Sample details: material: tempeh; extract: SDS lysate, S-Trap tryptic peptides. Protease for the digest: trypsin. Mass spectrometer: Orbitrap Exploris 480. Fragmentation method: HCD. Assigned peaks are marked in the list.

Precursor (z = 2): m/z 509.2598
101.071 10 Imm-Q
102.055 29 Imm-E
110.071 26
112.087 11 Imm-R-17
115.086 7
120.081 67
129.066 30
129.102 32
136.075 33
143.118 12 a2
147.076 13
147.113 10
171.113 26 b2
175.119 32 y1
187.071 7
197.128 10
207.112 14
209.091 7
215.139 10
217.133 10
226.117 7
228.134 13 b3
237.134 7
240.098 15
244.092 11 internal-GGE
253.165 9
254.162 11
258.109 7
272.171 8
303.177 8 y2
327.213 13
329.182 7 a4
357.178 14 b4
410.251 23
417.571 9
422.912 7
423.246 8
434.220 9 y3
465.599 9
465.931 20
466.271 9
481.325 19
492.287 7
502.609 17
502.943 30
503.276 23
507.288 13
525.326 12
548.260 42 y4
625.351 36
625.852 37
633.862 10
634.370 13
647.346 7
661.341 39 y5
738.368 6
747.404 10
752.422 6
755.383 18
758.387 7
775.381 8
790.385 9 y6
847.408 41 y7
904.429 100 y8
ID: LGGEINMQR (99%)
Mods: none; Elemental formula: C41H72N14O14S; Calculated mass: 1016.5073 Da; Error: -2.2 ppm; Matched intensity: 36%; Bonds covered: 8 of 8; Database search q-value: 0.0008; Precursor neutral mass: 1016.505 Da; Residues whose order the peaks leave open: none